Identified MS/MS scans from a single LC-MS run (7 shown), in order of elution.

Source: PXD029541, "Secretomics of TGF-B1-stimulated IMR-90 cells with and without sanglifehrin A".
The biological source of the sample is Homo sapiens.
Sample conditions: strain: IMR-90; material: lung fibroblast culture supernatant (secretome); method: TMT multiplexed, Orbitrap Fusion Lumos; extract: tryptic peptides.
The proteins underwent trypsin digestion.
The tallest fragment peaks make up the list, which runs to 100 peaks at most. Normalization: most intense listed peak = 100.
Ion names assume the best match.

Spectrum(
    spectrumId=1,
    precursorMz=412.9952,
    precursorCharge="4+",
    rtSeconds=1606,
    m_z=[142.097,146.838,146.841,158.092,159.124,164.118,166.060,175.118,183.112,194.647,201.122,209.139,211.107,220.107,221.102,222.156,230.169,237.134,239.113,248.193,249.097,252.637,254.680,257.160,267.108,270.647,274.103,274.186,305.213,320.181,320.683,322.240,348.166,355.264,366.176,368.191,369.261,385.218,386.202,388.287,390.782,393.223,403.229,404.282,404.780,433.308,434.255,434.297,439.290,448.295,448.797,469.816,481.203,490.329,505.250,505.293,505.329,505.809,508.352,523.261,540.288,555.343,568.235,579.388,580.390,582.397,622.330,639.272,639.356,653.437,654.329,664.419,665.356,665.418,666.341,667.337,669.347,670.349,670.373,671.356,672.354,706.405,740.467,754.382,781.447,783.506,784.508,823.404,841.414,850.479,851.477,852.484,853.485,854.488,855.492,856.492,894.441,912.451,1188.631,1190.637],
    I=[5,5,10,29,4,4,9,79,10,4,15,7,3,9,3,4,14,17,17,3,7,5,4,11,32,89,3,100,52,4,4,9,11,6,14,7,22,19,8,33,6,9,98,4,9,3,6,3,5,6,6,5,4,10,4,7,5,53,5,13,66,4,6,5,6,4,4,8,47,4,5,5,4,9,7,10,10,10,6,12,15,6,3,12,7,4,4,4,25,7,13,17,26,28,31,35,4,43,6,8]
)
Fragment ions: y1 +R = 175.118 | y2 +V = 274.186 | y3 +E = 403.229 | y4 +H = 540.288 | y4++ = 270.647 | y5 +V = 639.356 | y5++ = 320.181 | y6 +D = 754.382 | y7 +S = 841.414 | y7++++ = 211.107 | y8 +A = 912.451 | b1++ +[TMTpro]-K[TMTpro] = 369.261 | b2++ +A = 404.780 | b3++ +S = 448.295 | b4++ +D = 505.809 | b5++ +V = 555.343 | y1-NH3 = 158.092 | y2-NH3 = 257.160 | y3-H2O = 385.218 | y3-NH3 = 386.202 | y4-NH3 = 523.261 | y5-NH3 = 622.330 | y7-H2O = 823.404 | y8-H2O = 894.441 | b3-H2O++ = 439.290 | int VH-CO = 209.139 | int VH = 237.134 | int HE-CO = 239.113 | int HE-H2O = 249.097 | int HE = 267.108 | int ASD = 274.103 | int VHE-H2O = 348.166 | int VHE = 366.176 | int DVHE = 481.203 | whole tag = 305.213 | b3++ isotope = 448.797
Sequence: [TMTpro]-K[TMTpro]ASDVHEVR
Probability correct: 99%

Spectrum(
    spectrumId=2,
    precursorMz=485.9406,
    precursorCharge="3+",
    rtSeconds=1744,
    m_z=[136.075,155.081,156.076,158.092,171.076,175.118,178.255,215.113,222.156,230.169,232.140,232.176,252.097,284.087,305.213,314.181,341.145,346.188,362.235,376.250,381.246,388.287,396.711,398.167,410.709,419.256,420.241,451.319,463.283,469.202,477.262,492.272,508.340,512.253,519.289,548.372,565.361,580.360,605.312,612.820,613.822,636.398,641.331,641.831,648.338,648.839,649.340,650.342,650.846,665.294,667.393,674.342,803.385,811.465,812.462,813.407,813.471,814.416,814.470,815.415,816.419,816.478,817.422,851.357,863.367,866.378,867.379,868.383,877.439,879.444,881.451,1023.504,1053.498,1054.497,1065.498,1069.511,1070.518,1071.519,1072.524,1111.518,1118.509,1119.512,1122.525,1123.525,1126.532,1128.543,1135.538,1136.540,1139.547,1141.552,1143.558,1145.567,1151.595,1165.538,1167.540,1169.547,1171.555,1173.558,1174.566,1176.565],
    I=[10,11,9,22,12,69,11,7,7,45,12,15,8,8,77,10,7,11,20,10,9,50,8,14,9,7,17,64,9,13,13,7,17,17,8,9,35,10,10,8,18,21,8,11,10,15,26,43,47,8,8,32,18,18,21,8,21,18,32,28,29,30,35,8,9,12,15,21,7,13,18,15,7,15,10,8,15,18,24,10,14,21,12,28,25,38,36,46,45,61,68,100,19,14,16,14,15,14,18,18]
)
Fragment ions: y1 +K[TMTpro] = 451.319 | y2 +G = 508.340 | y3 +G = 565.361 | y4 +A = 636.398 | b1 +[TMTpro]-D = 420.241 | b3++ +RD = 346.188 | b4++ +E = 410.709 | b3-NH3 = 674.342 | b4-NH3 = 803.385 | whole tag = 305.213
Sequence: [TMTpro]-DRDEAGGK[TMTpro]
Probability correct: 90%

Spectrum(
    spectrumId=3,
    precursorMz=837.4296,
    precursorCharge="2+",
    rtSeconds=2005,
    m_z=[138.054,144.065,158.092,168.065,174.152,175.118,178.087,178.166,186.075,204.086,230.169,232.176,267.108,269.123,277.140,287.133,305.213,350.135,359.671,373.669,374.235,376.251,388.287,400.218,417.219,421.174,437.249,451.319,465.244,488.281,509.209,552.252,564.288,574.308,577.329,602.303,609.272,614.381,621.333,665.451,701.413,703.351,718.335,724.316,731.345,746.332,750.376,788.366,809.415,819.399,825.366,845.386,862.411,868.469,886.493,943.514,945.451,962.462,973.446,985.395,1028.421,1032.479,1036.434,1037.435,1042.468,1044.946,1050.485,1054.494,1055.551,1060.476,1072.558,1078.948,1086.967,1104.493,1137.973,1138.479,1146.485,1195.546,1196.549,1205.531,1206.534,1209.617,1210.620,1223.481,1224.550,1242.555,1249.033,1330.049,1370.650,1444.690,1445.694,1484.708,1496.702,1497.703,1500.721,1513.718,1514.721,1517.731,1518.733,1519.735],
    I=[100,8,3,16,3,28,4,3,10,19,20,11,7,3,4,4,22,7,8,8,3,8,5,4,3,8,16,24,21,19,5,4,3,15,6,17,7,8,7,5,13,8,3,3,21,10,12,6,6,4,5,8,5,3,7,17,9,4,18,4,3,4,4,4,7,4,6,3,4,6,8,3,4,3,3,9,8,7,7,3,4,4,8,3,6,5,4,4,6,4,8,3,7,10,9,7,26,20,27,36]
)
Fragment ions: y1 +K[TMTpro] = 451.319 | y2 +Y = 614.381 | y3 +S = 701.413 | y5 +GQ = 886.493 | y6 +G = 943.514 | y7 +E = 1072.558 | y8 +H = 1209.617 | b1 +[TMTpro]-C[Carbamidomethyl] = 465.244 | b2 +H = 602.303 | b3 +E = 731.345 | b4 +G = 788.366 | b5 +G = 845.386 | b6 +Q = 973.446 | b7 +S = 1060.476 | b7-H2O = 1042.468 | b8-H2O = 1205.531 | a1 = 437.249 | a2 = 574.308 | a3 = 703.351 | a6 = 945.451 | a7 = 1032.479 | whole tag = 305.213 | b8-H2O isotope = 1206.534
Sequence: [TMTpro]-C[Carbamidomethyl]HEGGQSYK[TMTpro]
Probability correct: 99%

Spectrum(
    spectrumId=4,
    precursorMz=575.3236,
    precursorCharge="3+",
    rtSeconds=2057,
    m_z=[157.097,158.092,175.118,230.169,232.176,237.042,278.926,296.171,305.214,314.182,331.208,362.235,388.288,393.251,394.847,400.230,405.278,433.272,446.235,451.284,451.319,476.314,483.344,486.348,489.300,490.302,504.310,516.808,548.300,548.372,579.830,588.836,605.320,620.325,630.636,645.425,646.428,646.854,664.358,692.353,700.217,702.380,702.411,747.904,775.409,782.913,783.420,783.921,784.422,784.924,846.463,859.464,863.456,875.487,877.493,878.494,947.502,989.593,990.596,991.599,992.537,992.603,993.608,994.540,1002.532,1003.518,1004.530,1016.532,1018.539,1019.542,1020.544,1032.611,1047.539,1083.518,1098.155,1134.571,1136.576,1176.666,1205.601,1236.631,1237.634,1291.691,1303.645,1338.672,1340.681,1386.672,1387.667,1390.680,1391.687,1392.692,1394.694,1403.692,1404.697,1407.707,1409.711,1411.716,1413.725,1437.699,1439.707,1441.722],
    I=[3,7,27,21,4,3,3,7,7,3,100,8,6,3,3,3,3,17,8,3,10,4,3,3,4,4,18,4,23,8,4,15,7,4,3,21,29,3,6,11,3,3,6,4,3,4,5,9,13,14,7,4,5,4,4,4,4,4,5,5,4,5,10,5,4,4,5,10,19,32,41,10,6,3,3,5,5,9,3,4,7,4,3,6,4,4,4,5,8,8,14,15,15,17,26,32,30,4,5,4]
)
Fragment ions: y1 +R = 175.118 | y3 +GV = 331.208 | y4 +D = 446.235 | y7 +PGK[TMTpro] = 1032.611 | y7++ = 516.808 | y9 +GS = 1176.666 | y9++ = 588.836 | y10 +D = 1291.691 | b1 +[TMTpro]-G = 362.235 | b2 +A = 433.272 | b3 +D = 548.300 | b4 +G = 605.320 | b5 +S = 692.353 | y1-NH3 = 158.092 | y3-NH3 = 314.182 | y9-H2O++ = 579.830 | a2 = 405.278 | a5 = 664.358 | int PGK[TMTpro]D = 702.411 | whole tag = 305.214
Sequence: [TMTpro]-GADGSPGK[TMTpro]DGVR
Probability correct: 99%

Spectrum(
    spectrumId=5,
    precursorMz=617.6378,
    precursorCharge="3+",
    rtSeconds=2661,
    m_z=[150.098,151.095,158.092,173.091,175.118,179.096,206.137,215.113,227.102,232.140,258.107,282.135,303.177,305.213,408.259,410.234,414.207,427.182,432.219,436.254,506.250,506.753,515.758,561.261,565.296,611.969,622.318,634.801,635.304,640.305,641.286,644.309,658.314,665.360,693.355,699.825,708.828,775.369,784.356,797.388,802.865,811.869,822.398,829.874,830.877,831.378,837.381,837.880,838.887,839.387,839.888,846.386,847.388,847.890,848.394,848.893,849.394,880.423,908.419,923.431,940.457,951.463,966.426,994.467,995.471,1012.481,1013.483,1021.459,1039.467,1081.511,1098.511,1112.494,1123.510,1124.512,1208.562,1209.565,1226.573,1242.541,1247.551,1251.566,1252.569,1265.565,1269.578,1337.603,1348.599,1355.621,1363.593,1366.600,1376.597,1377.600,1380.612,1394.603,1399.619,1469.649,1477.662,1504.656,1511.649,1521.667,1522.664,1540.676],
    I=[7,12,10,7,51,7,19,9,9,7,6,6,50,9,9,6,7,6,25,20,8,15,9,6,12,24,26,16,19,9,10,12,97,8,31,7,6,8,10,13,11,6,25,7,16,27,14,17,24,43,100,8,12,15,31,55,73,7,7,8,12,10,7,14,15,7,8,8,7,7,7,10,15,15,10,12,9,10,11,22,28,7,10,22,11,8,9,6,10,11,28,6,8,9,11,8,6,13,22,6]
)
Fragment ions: y1 +R = 175.118 | y2 +G = 232.140 | y3 +A = 303.177 | y4 +E = 432.219 | y5 +E = 561.261 | b1 +[TMTpro]-M = 436.254 | b2 +E = 565.296 | b3 +G = 622.318 | b4 +A = 693.355 | b5 +E = 822.398 | b13++ = 838.887 | y1-NH3 = 158.092 | y2-NH3 = 215.113 | y4-H2O = 414.207 | y8-H2O = 940.457 | y9-NH3 = 1012.481 | y9-H2O++ = 506.250 | y12-NH3 = 1269.578 | y12-H2O++ = 634.801 | a1 = 408.259 | a4 = 665.360 | int EGA = 258.107 | whole tag = 305.213 | y12-H2O++ isotope = 635.304 | b13++ isotope = 839.387 | y9-NH3 isotope = 1013.483
Sequence: [TMTpro]-MEGAEAQRP[Oxidation]EEAGR
Probability correct: 95%
Not ruled out: [TMTpro]-M[Oxidation]EGAEAQRPEEAGR - 5%

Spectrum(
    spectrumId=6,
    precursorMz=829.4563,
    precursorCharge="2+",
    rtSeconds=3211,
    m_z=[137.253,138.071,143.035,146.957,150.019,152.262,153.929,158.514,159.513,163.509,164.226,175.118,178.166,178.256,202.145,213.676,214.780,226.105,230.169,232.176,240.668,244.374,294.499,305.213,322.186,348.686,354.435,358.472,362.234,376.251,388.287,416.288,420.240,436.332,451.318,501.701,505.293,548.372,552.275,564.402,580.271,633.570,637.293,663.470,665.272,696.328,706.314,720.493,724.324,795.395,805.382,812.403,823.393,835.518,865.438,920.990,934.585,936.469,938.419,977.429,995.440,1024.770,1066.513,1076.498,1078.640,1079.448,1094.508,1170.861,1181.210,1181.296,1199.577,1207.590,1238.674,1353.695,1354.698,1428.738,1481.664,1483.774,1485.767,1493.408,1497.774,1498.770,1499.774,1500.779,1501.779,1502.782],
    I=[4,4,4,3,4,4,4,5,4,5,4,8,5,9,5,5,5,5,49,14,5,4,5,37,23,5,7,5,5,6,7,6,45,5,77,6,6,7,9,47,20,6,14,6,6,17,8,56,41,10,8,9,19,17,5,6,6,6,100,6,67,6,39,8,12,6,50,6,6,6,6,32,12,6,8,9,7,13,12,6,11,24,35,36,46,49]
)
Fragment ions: y1 +K[TMTpro] = 451.318 | y2 +I = 564.402 | y3 +V = 663.470 | y4 +G = 720.493 | y5 +D = 835.518 | y6 +V = 934.585 | y8 +GS = 1078.640 | y9 +C[Carbamidomethyl] = 1238.674 | b1 +[TMTpro]-D = 420.240 | b2 +C[Carbamidomethyl] = 580.271 | b3 +G = 637.293 | b4 +S = 724.324 | b5 +V = 823.393 | b6 +D = 938.419 | b7 +G = 995.440 | b8 +V = 1094.508 | b9 +I = 1207.590 | b4-H2O = 706.314 | b5-H2O = 805.382 | b7-H2O = 977.429 | b8-H2O = 1076.498 | a2 = 552.275 | a4 = 696.328 | a5 = 795.395 | a8 = 1066.513 | whole tag = 305.213
Sequence: [TMTpro]-DC[Carbamidomethyl]GSVDGVIK[TMTpro]
Probability correct: 99%

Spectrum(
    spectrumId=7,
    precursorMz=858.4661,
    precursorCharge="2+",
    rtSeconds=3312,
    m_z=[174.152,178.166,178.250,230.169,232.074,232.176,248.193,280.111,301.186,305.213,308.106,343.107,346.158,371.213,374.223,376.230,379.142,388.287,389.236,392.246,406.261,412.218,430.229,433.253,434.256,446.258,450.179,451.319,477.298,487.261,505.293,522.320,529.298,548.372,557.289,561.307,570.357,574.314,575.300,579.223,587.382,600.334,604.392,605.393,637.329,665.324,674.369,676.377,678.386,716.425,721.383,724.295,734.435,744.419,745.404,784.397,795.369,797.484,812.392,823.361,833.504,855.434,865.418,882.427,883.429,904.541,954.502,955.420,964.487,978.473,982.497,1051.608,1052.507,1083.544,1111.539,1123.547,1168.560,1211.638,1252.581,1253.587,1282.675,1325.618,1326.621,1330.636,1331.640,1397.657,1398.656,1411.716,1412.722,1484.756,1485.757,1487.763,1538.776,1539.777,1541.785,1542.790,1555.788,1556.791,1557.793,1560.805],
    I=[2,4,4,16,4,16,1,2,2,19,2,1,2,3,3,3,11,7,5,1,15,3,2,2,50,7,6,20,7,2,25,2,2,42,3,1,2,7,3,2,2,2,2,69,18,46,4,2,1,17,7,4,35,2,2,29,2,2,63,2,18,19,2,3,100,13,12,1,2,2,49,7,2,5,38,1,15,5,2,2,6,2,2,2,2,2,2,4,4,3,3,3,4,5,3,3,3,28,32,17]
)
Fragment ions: y1 +K[TMTpro] = 451.319 | y2 +P = 548.372 | y3 +G = 605.393 | y4 +E = 734.435 | y5 +V = 833.504 | y6 +A = 904.541 | y7 +F = 1051.608 | y8 +C[Carbamidomethyl] = 1211.638 | y9 +A = 1282.675 | b1 +[TMTpro]-E = 434.256 | b2 +A = 505.293 | b3 +C[Carbamidomethyl] = 665.324 | b4 +F = 812.392 | b5 +A = 883.429 | b6 +V = 982.497 | b7 +E = 1111.539 | b8 +G = 1168.560 | y3-H2O = 587.382 | y4-H2O = 716.425 | b5-H2O = 865.418 | b6-H2O = 964.487 | a1 = 406.261 | a2 = 477.298 | a3 = 637.329 | a4 = 784.397 | a5 = 855.434 | a6 = 954.502 | a7 = 1083.544 | int AC[Carbamidomethyl] = 232.074 | int C[Carbamidomethyl]F-CO = 280.111 | int C[Carbamidomethyl]F = 308.106 | int AC[Carbamidomethyl]F = 379.142 | int AC[Carbamidomethyl]FA = 450.179 | whole tag = 305.213
Sequence: [TMTpro]-EAC[Carbamidomethyl]FAVEGPK[TMTpro]
Probability correct: 99%